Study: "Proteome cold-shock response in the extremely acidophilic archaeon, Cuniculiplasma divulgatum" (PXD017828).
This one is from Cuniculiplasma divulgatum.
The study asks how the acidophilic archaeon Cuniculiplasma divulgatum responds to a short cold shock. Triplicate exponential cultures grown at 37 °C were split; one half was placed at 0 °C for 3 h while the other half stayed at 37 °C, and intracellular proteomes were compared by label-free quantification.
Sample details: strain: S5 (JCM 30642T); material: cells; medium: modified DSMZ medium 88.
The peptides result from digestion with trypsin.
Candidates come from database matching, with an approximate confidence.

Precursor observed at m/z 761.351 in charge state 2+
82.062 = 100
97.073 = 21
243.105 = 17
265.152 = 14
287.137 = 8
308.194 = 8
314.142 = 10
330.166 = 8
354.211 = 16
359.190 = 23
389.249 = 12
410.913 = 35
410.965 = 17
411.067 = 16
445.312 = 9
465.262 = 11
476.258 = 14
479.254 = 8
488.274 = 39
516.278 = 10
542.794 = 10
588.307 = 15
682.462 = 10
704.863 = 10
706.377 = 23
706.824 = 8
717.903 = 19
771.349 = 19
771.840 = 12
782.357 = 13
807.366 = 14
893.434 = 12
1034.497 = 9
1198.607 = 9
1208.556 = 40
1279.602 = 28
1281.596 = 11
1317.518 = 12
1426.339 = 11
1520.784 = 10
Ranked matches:
#1 NQASSSDMIGQIDR: good
Modified residues: none
Theoretical neutral mass: 1520.6889 Da
Backbone bonds with an ion: 4 of 13
Source protein: HD superfamily phosphohydrolase (CSP5_1082, A0A1N5UR86)
Protein positions: 263-276
Protein's organism: Cuniculiplasma divulgatum
Measured neutral mass: 1520.687 Da
Peaks accounted for: 1208.56: y11+; 1279.60: y12+; 243.11: b2+; 588.31: y5+; 314.14: b3+; 1034.50: y9+